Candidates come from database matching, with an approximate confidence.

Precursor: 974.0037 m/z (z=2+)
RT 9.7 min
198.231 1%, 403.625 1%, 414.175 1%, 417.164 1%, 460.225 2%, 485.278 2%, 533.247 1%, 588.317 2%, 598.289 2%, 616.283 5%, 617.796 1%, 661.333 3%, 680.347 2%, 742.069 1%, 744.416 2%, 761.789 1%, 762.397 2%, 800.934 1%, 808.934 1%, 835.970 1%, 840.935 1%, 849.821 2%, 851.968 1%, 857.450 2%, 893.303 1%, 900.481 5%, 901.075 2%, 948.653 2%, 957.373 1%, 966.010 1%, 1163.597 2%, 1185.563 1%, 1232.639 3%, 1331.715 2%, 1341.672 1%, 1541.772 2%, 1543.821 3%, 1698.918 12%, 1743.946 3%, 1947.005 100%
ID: MAKEGVVAAAEKTKQGVTE (confident, 99%)
PTMs: none | Precursor error: -11.0 ppm | Bond coverage: 9 of 18 | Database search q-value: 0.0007 | Protein: Beta-synuclein (Sncb, Q91ZZ3) | Measured neutral mass: 1945.993 Da | Order taken from the database: M1-K3, G5-V6, A10-K12, T13-K14, Q15-V17
Ions assigned: 533.247 (y5), 762.397 (y7), 1232.639 (y12), 1331.715 (y13), 744.416 (y15++), 808.934 (y16++), 460.225 (b4), 857.450 (b9), 1698.918 (b17), 900.481 (b18++), 1947.005 (p)

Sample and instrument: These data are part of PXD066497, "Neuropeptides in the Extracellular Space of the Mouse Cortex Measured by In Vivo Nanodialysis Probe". Sample source (organism): Mus musculus. The peptides were not produced by a protease digestion step. Analysis was carried out on timsTOF Pro.